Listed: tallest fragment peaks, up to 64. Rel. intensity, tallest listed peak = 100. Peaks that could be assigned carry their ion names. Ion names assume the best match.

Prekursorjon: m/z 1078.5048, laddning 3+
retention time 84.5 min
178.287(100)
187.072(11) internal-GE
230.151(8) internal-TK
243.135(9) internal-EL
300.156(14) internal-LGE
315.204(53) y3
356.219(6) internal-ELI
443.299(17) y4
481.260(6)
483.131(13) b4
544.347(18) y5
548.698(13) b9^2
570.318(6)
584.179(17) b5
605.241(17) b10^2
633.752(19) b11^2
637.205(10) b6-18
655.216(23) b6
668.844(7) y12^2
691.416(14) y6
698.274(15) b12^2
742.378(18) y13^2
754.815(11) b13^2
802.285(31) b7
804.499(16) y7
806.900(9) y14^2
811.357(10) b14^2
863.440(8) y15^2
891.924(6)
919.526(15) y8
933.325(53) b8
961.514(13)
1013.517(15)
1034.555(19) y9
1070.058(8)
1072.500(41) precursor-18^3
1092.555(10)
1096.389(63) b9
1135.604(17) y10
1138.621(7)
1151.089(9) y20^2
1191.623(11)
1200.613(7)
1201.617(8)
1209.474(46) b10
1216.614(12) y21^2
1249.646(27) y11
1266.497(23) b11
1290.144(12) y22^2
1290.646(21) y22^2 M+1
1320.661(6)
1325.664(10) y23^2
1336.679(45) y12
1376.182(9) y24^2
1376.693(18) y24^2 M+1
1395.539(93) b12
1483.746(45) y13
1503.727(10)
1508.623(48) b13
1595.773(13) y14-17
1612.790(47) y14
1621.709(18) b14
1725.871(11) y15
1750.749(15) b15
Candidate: C(pyrocam)SDHTAFMYLGELIEFSNTDDLFTKPAK
Certainty: moderate, 70%

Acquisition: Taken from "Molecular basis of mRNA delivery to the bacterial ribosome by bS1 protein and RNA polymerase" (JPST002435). Species sampled: Escherichia coli. Recorded for this sample: fraction: peptide SEC fraction 6. Cleavage enzyme: trypsin. Note that the data were acquired on Orbitrap Fusion Lumos with HCD fragmentation.